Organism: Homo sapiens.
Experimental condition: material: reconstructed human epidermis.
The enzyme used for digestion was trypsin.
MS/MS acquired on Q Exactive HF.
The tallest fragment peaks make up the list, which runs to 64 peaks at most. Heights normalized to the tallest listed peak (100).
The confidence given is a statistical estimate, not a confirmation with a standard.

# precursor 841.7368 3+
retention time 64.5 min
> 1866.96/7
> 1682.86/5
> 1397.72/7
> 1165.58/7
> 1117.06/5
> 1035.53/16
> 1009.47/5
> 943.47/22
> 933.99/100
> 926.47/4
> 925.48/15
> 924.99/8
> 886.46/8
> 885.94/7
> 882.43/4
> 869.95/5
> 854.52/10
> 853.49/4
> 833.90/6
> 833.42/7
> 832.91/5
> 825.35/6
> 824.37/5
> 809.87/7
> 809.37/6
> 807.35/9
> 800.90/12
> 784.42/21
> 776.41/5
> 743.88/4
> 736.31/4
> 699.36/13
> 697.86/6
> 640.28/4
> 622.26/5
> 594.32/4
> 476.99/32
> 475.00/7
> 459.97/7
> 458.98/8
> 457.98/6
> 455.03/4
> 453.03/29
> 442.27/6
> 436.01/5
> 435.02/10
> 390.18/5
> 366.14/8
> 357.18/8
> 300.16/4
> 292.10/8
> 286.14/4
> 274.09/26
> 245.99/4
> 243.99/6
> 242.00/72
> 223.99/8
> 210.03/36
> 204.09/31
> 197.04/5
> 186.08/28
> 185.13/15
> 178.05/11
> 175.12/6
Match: unknown
Precursor neutral mass: 2522.189 Da